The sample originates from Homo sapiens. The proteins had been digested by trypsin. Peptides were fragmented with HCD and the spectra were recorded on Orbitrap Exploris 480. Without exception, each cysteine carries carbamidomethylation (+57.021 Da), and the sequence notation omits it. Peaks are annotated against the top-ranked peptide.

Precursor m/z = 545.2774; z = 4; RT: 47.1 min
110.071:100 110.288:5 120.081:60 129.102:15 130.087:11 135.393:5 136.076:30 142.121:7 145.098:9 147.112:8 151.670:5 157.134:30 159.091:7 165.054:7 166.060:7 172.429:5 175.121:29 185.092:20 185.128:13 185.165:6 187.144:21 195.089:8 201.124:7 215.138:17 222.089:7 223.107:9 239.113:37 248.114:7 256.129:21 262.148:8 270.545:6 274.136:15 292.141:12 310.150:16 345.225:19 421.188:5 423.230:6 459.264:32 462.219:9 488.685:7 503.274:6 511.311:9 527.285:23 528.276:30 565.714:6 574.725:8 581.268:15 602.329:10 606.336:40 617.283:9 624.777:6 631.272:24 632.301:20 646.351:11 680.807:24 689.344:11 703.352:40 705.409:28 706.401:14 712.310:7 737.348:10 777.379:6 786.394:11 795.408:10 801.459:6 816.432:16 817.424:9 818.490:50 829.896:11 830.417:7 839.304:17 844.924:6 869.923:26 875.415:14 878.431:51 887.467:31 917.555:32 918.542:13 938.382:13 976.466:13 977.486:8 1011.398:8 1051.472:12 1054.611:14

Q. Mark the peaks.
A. imm. H 110.071 | imm. F 120.081 | a2 157.134 | y1 175.121 | int. PS 185.092 | b2 185.128 | int. TH 239.113 | int. ATH-H2O 292.141 | int. ATH 310.150 | y3 345.225 | b11+++ 421.188 | b4 423.230 | y4 459.264 | y5 606.336 | b11++ 631.272 | b12++ 680.807 | y6 705.409 | b13++ 737.348 | y13-H2O++ 777.379 | y13++ 786.394 | y7-NH3 801.459 | y7 818.490 | y14++ 829.896 | y15-NH3++ 869.923 | y15++ 878.431 | y8 917.555 | y9 1054.611

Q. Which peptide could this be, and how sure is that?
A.
#1 LATHPSCNNEHVIVFNGIR (confidence 99%)